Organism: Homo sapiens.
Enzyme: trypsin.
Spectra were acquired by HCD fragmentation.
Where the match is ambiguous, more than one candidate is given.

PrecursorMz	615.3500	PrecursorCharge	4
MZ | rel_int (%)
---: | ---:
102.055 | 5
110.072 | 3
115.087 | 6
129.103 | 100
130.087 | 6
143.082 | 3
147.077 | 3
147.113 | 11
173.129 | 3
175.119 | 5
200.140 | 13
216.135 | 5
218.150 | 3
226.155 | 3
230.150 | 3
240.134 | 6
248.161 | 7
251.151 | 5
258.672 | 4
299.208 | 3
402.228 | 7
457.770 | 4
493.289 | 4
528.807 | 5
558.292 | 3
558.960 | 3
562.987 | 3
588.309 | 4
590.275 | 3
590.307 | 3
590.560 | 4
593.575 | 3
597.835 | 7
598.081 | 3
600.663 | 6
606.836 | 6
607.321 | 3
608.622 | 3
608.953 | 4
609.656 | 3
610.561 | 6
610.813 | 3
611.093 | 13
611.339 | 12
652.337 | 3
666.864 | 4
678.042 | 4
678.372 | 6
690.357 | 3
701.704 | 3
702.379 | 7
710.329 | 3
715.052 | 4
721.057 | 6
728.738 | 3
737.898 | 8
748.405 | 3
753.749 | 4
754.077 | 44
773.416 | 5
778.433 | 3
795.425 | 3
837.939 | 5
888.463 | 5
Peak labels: 147.113 y1, 248.161 y2, 753.749 y21^3, 200.140 b2, 299.208 b3, 457.770 b8^2, 493.289 b9^2, 528.807 b10^2, 129.103 y1-H2O, 130.087 y1-NH3, 230.150 y2-H2O, 606.836 y11-H2O^2, 611.093 precursor-NH3^4, 102.055 imm. E, 611.339 precursor-NH3^4 isotope
Interpretation: AKVEKKTEAAATTRKPESNAVTK [0.90]
Modifications: none
Elemental formula: C104H184N32O36
Precursor error: +6.4 ppm
Intensity explained: 45%